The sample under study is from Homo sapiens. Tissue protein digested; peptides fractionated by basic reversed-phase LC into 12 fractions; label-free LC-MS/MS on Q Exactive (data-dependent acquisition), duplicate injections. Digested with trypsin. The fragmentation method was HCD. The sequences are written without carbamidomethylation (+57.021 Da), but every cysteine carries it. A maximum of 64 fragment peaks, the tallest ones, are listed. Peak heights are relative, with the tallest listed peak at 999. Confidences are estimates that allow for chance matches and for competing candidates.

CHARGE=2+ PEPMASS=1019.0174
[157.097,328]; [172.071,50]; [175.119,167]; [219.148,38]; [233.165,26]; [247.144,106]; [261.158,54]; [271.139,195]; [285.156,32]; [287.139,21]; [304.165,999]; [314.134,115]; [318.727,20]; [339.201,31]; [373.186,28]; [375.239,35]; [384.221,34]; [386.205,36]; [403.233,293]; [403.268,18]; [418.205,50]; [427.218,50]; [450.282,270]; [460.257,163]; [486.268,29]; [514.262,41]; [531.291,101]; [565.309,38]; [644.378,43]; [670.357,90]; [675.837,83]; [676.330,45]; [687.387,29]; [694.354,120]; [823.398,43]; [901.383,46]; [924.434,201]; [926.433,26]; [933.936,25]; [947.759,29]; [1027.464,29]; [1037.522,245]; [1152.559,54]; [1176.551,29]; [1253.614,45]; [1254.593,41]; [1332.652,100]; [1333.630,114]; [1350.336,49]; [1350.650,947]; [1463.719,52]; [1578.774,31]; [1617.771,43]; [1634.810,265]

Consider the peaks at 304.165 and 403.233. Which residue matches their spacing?
The match is valine (V): gap 99.068, residue mass 99.068.

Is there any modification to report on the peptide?
Affirmative: carbamylation on the N-terminus.

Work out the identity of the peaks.
304.165 b2; 1350.650 y11; 157.097 b1; 403.233 b3; 450.282 y3; 1634.810 y14; 1037.522 y8; 924.434 y7; 271.139 int(VGN); 175.119 y1; 460.257 b4; 694.354 y5; 314.134 int(PTD); 1333.630 y11-NH3; 247.144 int(FV); 1332.652 y11-H2O; 670.357 b6-NH3; 675.837 y11++; 1152.559 y9; 1463.719 y12; 172.071 int(GN); 418.205 int(FVGN); 427.218 int(LPTD); 1253.614 y10; 676.330 y5-H2O; 1617.771 y14-NH3; 823.398 y6; 219.148 int(FV-CO); 565.309 y4; 375.239 a3; 384.221 int(VGNL); 285.156 int(GNL); 687.387 b6

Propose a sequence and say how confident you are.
{"(carb)-LFVGNLPTDITEEDFKR": "99%"}